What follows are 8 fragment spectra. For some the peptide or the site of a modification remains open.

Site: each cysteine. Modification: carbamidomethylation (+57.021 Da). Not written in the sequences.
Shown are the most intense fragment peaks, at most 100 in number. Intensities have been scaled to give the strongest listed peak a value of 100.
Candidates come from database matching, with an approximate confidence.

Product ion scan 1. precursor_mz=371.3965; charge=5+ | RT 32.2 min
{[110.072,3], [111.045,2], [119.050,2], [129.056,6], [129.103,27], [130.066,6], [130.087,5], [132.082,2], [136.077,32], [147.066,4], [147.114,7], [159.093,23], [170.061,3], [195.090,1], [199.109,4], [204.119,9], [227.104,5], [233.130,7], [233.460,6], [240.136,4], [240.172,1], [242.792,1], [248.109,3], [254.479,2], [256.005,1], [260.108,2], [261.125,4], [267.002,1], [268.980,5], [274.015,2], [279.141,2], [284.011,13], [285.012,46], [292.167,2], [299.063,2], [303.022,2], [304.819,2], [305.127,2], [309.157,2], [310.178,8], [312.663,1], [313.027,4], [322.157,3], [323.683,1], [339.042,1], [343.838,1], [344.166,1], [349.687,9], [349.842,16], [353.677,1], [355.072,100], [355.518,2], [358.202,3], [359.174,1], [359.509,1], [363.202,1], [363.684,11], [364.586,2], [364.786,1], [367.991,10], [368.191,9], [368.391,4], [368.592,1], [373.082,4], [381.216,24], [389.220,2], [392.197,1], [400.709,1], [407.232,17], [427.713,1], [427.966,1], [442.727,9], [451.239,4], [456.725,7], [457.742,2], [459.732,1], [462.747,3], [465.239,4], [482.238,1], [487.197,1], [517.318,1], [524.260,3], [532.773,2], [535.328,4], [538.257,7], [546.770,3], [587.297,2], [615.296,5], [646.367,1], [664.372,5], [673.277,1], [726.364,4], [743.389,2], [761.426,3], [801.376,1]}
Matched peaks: 147.11 -> y(1) | 310.18 -> y(2) | 407.23 -> y(3) | 204.12 -> y(3)^2 | 535.33 -> y(4) | 664.37 -> y(5) | 761.43 -> y(6) | 381.22 -> y(6)^2 | 254.48 -> y(6)^3 | 462.75 -> y(7)^2 | 129.10 -> b(2)^2 | 743.39 -> b(6) | 465.24 -> b(7)^2 | 546.77 -> b(8)^2 | 130.09 -> y(1)-NH3 | 292.17 -> y(2)-H2O | 389.22 -> y(3)-H2O | 517.32 -> y(4)-H2O | 646.37 -> y(5)-H2O | 323.68 -> y(5)-H2O^2 | 240.17 -> b(2)-NH3 | 726.36 -> b(6)-NH3 | 363.68 -> b(6)-NH3^2 | 456.73 -> b(7)-NH3^2 | 538.26 -> b(8)-NH3^2 | 367.99 -> parent-NH3^5 | 487.20 -> int YEGH | 110.07 -> immonium H | 136.08 -> immonium Y | 159.09 -> immonium W | 368.19 -> parent-NH3^5 M+1 | 368.39 -> parent-NH3^5 M+2 | 368.59 -> parent-NH3^5 M+3
Rank 1: KKYEGHWYPEKPYK
Confidence in the match: confident
Mass error: +8.2 ppm
Share of listed intensity explained: 42%
Source protein: Protein Tob1 (TOB1, P50616)

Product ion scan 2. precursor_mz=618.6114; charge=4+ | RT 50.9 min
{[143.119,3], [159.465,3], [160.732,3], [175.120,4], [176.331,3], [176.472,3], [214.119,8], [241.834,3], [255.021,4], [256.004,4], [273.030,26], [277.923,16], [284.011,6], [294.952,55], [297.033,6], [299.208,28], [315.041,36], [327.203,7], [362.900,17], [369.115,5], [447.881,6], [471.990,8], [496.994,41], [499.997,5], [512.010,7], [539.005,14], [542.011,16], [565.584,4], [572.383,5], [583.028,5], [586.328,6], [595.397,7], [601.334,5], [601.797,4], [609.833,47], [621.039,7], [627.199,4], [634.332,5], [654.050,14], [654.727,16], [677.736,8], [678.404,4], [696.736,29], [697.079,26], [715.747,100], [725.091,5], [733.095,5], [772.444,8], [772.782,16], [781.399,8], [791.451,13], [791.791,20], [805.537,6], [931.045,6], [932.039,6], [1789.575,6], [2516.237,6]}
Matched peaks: 175.12 -> y(1) | 572.38 -> y(5) | 931.05 -> y(18)^2 | 621.04 -> y(18)^3 | 654.05 -> y(19)^3 | 677.74 -> y(20)^3 | 696.74 -> y(21)^3 | 715.75 -> y(22)^3 | 772.44 -> y(24)^3 | 791.45 -> y(25)^3 | 214.12 -> b(3) | 327.20 -> b(4) | 299.21 -> a(4) | 772.78 -> y(24)^3 M+1 | 791.79 -> y(25)^3 M+1
Rank 1: VGGIGGAVSELVPRSVGAGHVVAKVR
Confidence in the match: probable
Mass error: +1.3 ppm
Share of listed intensity explained: 37%
Source protein: Protocadherin alpha-3 (PCDHA3, Q9Y5H8)

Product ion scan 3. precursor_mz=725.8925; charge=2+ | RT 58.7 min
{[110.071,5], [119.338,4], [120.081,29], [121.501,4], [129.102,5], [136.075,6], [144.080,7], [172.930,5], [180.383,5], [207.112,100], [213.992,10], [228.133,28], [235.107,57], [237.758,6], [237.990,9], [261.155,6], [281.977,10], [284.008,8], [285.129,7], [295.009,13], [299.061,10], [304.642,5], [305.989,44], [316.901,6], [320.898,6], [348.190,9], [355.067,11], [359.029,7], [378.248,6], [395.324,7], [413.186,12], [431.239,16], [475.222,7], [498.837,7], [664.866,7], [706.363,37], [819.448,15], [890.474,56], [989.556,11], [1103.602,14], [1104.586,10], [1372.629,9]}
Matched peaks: 431.24 -> y(3) | 706.36 -> y(5) | 819.45 -> y(6) | 890.47 -> y(7) | 989.56 -> y(8) | 1103.60 -> y(9) | 235.11 -> b(2) | 348.19 -> b(3) | 129.10 -> y(1)-H2O | 207.11 -> a(2) | 228.13 -> int LN | 110.07 -> immonium H | 120.08 -> immonium F
Rank 1: SFLNVAIFQHFK
Confidence in the match: confident
Mass error: -4.4 ppm
Share of listed intensity explained: 60%
Source protein: Protein MFI (MFI, Q8NCR3)

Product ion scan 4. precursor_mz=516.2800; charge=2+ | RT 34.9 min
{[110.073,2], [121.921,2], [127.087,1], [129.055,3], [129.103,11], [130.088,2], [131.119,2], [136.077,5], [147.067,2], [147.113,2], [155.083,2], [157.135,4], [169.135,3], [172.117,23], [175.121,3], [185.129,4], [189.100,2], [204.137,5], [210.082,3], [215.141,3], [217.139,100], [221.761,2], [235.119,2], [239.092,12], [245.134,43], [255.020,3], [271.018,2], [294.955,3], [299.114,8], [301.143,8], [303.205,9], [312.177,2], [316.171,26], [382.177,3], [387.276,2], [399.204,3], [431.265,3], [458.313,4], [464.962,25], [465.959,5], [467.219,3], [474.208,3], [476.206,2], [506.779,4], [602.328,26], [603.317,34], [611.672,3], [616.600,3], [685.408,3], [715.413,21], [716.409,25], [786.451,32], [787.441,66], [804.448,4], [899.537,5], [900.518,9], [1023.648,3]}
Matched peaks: 147.11 -> y(1) | 204.14 -> y(2) | 303.21 -> y(3) | 431.27 -> y(4) | 603.32 -> y(6) | 716.41 -> y(7) | 787.44 -> y(8) | 900.52 -> y(9) | 245.13 -> b(2) | 316.17 -> b(3) | 129.10 -> y(1)-H2O | 130.09 -> y(1)-NH3 | 217.14 -> a(2) | 157.14 -> int LA-CO | 185.13 -> int LA
Rank 1: MLALGN[+0.9840]QVGK
Confidence in the match: likely
Not ruled out: MLALGNQVGK isolated at M+1, unlikely
The extra dalton could be deamidation or an isotope peak.
Source protein: Polycomb protein EED (EED, O75530)

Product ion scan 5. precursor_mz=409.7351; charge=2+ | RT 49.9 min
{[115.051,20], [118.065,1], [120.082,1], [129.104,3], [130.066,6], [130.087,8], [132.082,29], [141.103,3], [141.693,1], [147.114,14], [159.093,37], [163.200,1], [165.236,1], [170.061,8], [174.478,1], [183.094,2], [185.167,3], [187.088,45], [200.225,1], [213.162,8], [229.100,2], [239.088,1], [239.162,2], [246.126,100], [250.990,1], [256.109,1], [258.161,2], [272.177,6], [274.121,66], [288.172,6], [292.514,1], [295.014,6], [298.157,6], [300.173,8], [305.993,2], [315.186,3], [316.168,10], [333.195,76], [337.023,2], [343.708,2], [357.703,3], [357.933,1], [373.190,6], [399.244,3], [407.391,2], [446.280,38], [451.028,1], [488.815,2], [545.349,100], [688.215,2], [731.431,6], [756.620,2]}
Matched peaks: 147.11 -> y(1) | 333.20 -> y(2) | 446.28 -> y(3) | 545.35 -> y(4) | 731.43 -> y(5) | 274.12 -> b(2) | 373.19 -> b(3) | 129.10 -> y(1)-H2O | 130.09 -> y(1)-NH3 | 315.19 -> y(2)-H2O | 316.17 -> y(2)-NH3 | 357.70 -> y(5)-NH3^2 | 256.11 -> b(2)-H2O | 246.13 -> a(2) | 185.17 -> int VL-CO | 213.16 -> int VL | 272.18 -> int LW-CO | 300.17 -> int LW | 399.24 -> int WVL | 159.09 -> immonium W
Rank 1: SWVLWK
Confidence in the match: confident
Mass error: +8.5 ppm
Share of listed intensity explained: 75%
Source protein: Metal-response element-binding transcription factor 2 (MTF2, Q9Y483)

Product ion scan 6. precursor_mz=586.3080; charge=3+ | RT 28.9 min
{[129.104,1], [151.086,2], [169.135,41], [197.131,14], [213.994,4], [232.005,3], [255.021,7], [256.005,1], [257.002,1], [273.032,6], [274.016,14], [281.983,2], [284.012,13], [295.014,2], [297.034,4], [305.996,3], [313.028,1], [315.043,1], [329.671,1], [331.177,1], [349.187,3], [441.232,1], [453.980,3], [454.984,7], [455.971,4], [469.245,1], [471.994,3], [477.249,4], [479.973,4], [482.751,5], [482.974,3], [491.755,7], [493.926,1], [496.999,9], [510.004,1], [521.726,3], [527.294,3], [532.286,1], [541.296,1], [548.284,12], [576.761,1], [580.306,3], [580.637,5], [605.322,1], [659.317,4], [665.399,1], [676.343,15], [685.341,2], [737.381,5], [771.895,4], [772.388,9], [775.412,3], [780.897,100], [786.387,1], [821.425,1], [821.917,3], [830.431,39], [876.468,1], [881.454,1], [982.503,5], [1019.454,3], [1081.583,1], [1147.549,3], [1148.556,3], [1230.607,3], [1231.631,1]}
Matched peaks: 349.19 -> y(3) | 477.25 -> y(4) | 548.28 -> y(5) | 676.34 -> y(6) | 775.41 -> y(7) | 876.47 -> y(8) | 737.38 -> y(13)^2 | 780.90 -> y(14)^2 | 830.43 -> y(15)^2 | 197.13 -> b(2) | 527.29 -> b(5) | 881.45 -> b(8) | 441.23 -> b(8)^2 | 982.50 -> b(9) | 491.76 -> b(9)^2 | 1081.58 -> b(10) | 541.30 -> b(10)^2 | 605.32 -> b(11)^2 | 331.18 -> y(3)-H2O | 659.32 -> y(6)-NH3 | 329.67 -> y(6)-H2O^2 | 771.90 -> y(14)-H2O^2 | 772.39 -> y(14)-NH3^2 | 821.43 -> y(15)-H2O^2 | 821.92 -> y(15)-NH3^2 | 482.75 -> b(9)-H2O^2 | 532.29 -> b(10)-H2O^2 | 169.14 -> a(2) | 580.31 -> parent-H2O^3 | 580.64 -> parent-NH3^3
Rank 1: PVSSRPQETVQAQSSR
Confidence in the match: confident
Mass error: +9.0 ppm
Share of listed intensity explained: 71%
Source protein: Homologous recombination OB-fold protein (HROB, Q8N3J3)

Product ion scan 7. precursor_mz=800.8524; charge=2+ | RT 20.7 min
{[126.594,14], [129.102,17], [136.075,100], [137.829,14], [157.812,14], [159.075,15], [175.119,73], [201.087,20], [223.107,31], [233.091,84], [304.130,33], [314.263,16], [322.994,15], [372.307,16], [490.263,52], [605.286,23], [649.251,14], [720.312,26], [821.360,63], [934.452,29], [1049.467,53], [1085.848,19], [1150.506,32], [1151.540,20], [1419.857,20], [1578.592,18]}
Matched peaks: 175.12 -> y(1) | 490.26 -> y(4) | 605.29 -> y(5) | 720.31 -> y(6) | 821.36 -> y(7) | 934.45 -> y(8) | 1049.47 -> y(9) | 1150.51 -> y(10) | 233.09 -> b(2)-H2O | 304.13 -> b(3)-H2O | 649.25 -> b(6)-H2O | 223.11 -> a(2) | 159.08 -> int SA | 201.09 -> int AQ[+0.9840] | 136.08 -> immonium Y
Rank 1: YSAQ[+0.9840]TDITDDSLDR
Confidence in the match: confident
Mass error: +0.1 ppm
Share of listed intensity explained: 78%
Source protein: Microtubule-associated protein 1A (MAP1A, P78559)

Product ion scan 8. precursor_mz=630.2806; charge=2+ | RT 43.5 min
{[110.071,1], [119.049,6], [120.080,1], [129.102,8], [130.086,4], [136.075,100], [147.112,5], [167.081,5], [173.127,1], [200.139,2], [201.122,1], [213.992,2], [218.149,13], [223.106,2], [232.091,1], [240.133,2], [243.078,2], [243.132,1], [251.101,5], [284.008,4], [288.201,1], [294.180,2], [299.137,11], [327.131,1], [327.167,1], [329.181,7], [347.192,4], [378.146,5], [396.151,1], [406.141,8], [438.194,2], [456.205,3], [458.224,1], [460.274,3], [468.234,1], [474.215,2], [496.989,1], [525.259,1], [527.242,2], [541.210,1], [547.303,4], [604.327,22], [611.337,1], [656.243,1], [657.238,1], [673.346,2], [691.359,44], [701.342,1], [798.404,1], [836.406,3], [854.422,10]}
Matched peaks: 147.11 -> y(1) | 218.15 -> y(2) | 347.19 -> y(3) | 460.27 -> y(4) | 547.30 -> y(5) | 604.33 -> y(6) | 691.36 -> y(7) | 854.42 -> y(8) | 243.08 -> b(2) | 406.14 -> b(3) | 129.10 -> y(1)-H2O | 130.09 -> y(1)-NH3 | 200.14 -> y(2)-H2O | 201.12 -> y(2)-NH3 | 329.18 -> y(3)-H2O | 673.35 -> y(7)-H2O | 836.41 -> y(8)-H2O | 378.15 -> a(3) | 223.11 -> int YS-CO | 232.09 -> int SGS | 243.13 -> int LE | 251.10 -> int YS | 299.14 -> int YY-CO | 327.13 -> int YY | 136.08 -> immonium Y
Rank 1: [-17.0265]-QMYYSGSLEAK
Confidence in the match: confident
Mass error: -5.8 ppm
Share of listed intensity explained: 85%
Source protein: Protein MFI (MFI, Q8NCR3)

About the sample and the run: Organism(s): Homo sapiens. Digestion was done with trypsin. The data were collected using HCD fragmentation.